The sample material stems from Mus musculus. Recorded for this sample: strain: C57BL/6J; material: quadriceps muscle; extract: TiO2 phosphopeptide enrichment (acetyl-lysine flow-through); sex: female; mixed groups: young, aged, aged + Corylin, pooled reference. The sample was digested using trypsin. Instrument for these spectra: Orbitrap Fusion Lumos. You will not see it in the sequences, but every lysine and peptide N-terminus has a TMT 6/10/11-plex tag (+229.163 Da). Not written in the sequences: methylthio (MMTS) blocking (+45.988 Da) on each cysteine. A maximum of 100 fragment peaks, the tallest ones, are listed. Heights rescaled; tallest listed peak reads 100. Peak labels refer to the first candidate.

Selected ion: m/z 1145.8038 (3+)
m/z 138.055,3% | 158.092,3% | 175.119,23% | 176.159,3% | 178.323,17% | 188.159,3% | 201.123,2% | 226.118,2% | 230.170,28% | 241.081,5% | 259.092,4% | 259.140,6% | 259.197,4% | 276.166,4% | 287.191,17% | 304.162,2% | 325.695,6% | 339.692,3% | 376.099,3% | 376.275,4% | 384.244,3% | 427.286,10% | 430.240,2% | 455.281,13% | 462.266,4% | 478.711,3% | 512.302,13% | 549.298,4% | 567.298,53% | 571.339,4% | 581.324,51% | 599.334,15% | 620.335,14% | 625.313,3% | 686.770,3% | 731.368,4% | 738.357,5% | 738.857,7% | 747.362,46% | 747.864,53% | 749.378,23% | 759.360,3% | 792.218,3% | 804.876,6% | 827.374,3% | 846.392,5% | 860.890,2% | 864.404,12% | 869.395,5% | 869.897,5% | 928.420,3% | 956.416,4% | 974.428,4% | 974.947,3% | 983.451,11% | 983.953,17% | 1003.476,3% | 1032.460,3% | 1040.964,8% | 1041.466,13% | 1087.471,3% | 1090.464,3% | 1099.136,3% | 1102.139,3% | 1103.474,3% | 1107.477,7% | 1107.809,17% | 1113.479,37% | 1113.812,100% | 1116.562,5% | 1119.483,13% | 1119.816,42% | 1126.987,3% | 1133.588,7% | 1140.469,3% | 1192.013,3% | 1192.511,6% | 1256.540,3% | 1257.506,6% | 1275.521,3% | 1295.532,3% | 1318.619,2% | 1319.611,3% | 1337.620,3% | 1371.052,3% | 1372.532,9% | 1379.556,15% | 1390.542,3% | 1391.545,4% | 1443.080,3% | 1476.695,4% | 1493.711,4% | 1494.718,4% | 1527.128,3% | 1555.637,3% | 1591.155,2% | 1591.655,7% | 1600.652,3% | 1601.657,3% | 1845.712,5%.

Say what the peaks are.
mz,ion
747.864,y14²⁺ iso1
567.298,y10²⁺
581.324,b5-H3PO4
747.362,y14²⁺
230.170,intact tag
175.119,y1
749.378,y7
287.191,b1
983.953,y18²⁺ iso1
620.335,y6
1041.466,y19²⁺ iso1
512.302,b4
455.281,b3
864.404,y8
983.451,y18²⁺
427.286,a3
1372.532,b12-H3PO4
1040.964,y19²⁺
1133.588,y10
738.857,y14-H2O²⁺ iso1
804.876,y15²⁺
259.140,y2-NH3
1257.506,b11-H3PO4
869.897,y16²⁺ iso1
738.357,y14-H2O²⁺
241.081,int EE-H2O
1116.562,y10-NH3
846.392,y8-H2O
869.395,y16²⁺
1494.718,y14 iso1
259.197,a1
1476.695,y14-NH3
549.298,y5
1493.711,y14
731.368,y7-H2O
462.266,y4
276.166,y2
956.416,b8-H3PO4
259.092,int EE
158.092,y1-NH3
1032.460,y19-NH3²⁺
1003.476,y9-NH3
1601.657,b14-H3PO4 iso1
384.244,b2
1319.611,y12-NH3 iso1
974.947,y18-NH3²⁺
1600.652,b14-H3PO4
1126.987,y21²⁺
827.374,b7-H3PO4
376.099,int PCE
226.118,int PAG
201.123,int VT
1318.619,y12-NH3
860.890,y16-NH3²⁺

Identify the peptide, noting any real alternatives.
GPAGS[Phospho]PCEEGDDVEEDGTSDLRDEASSVTR
Reliability: near certain

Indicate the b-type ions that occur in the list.
b1, b2, b3 and b4.

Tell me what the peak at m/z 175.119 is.
m/z 175.119 represents y1, namely the last residue (R), charge 1+.

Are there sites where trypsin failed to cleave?
1, on the C-terminal side of R22.

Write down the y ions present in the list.
y1, y2, y4, y5, y6, y7, y8, y10, y14, y15, y16, y18, y19 and y21.